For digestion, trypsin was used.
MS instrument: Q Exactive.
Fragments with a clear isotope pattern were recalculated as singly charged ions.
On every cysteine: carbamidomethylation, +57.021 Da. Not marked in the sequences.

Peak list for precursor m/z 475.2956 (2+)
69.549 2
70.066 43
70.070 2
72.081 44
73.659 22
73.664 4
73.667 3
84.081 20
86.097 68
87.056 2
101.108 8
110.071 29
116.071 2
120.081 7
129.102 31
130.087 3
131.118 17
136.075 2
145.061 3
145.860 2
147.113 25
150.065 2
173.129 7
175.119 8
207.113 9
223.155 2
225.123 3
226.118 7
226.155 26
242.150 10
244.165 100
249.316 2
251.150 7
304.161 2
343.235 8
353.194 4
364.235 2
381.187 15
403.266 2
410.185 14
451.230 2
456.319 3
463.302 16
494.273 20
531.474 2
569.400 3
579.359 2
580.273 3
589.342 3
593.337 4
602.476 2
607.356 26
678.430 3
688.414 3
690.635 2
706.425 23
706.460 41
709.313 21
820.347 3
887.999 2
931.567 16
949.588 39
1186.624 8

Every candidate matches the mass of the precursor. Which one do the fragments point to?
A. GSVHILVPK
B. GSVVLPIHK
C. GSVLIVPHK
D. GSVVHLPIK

A. Matched b and y ions stand at 12 for A, 4 for B, 4 for C and 5 for D.

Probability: 0.99
Peak annotations:
70.066,imm. P
72.081,imm. V
84.081,imm. K-NH3
86.097,imm. L/I
101.108,imm. K
110.071,imm. H
129.102,y1-H2O
130.087,y1-NH3
145.061,b2
147.113,y1
223.155,int(HI-CO)
226.118,b3-H2O
226.155,y2-H2O
244.165,y2
251.150,int(HI)
343.235,y3
353.194,a4
364.235,int(HIL)
381.187,b4
403.266,y7++
456.319,y4
463.302,int(VHIL)
494.273,b5
569.400,y5
579.359,a6
589.342,b6-H2O
607.356,b6
678.430,a7
688.414,b7-H2O
706.425,b7
706.460,y6
949.588,p